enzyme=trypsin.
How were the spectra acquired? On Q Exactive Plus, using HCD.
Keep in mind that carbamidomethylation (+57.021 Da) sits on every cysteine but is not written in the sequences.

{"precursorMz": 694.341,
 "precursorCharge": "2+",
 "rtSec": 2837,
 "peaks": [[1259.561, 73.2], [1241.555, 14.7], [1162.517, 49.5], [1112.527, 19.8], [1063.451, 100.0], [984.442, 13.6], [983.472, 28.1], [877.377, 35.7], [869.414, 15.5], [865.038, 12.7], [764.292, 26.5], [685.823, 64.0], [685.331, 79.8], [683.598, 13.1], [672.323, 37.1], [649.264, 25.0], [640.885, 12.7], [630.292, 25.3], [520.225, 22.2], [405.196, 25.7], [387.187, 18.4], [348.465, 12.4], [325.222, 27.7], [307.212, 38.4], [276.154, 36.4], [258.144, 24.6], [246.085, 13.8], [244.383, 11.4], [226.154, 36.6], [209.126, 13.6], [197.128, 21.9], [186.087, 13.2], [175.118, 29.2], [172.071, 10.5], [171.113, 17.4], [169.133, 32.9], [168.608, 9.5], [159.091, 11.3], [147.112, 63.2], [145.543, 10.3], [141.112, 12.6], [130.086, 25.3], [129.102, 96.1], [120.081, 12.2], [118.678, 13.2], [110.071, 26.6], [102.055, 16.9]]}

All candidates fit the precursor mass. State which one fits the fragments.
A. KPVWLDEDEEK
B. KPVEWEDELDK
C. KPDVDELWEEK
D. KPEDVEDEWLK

Choice A, KPVWLDEDEEK. Series b and y, matched ions: 16 for A, 8 for B, 10 for C and 6 for D.

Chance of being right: 99%
Peak assignments: y1 at 147.11; y2 at 276.15; y3 at 405.20; y4 at 520.23; y5 at 649.26; y6 at 764.29; y7 at 877.38; y8 at 1063.45; y9 at 1162.52; y10 at 1259.56; y10++ at 630.29; b2 at 226.15; b3 at 325.22; b8 at 983.47; b9 at 1112.53; b10 at 1241.56; y1-H2O at 129.10; y1-NH3 at 130.09; y2-H2O at 258.14; y3-H2O at 387.19; b2-NH3 at 209.13; b3-H2O at 307.21; precursor-H2O++ at 685.33; precursor-NH3++ at 685.82; internal PV-CO at 169.13; internal PV at 197.13; imm. E at 102.06; imm. W at 159.09